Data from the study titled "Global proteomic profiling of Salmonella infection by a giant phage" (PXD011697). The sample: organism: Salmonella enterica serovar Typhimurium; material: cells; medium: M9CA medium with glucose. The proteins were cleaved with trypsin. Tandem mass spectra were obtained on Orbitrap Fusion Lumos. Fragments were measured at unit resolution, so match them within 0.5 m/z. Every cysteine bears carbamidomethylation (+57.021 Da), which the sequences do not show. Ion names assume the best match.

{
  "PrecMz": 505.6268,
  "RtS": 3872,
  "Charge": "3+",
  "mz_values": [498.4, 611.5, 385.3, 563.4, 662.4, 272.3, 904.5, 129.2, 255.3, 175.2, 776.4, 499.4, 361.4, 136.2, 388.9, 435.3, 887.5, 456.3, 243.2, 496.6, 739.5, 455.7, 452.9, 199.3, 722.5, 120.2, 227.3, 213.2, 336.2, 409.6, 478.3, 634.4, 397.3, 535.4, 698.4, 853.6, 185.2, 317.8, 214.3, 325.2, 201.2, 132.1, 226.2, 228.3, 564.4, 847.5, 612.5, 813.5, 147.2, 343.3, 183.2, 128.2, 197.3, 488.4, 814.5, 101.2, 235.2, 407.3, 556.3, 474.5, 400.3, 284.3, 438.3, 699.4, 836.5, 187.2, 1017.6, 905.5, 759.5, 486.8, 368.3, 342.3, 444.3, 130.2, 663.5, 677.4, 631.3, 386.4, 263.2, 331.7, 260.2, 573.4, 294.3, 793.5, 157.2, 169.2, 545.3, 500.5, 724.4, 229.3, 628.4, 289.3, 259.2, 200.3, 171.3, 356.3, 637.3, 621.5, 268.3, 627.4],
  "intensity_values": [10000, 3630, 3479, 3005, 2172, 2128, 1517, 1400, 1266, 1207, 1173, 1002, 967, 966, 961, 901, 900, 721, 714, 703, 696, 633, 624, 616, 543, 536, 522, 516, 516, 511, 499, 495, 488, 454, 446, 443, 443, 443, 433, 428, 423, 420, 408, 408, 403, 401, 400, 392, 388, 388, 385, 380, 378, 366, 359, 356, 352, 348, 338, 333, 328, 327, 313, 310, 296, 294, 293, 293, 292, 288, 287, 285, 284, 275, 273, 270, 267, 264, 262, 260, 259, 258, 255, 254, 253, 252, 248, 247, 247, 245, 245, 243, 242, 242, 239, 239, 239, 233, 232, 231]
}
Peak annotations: 101.2 a1 | 136.2 imm Y | 157.2 y1-H2O | 175.2 y1 | 255.3 y2-NH3 | 272.3 y2 | 325.2 b3-H2O | 343.3 b3 | 361.4 y6-H2O++ | 385.3 y3 | 386.4 y3 13C | 388.9 b7++ | 400.3 b4 | 498.4 y4 | 499.4 y4 13C | 545.3 b5-H2O | 563.4 b5 | 564.4 b5 13C | 611.5 y5 | 612.5 y5 13C | 662.4 b6 | 663.5 b6 13C | 739.5 y6 | 776.4 b7 | 853.6 y7 | 887.5 b8-NH3 | 904.5 b8 | 905.5 b8 13C | 1017.6 b9
Possible identities: {"KVN[Deamidated]GYVNQLLLPR": 0.95}
Modified residues: deamidation on N3; Elemental formula: C69H115N19O19; Error: -2.0 ppm; Intensity explained: 59%; Bond coverage: 10 of 12; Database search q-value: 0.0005; Observed mass: 1513.859 Da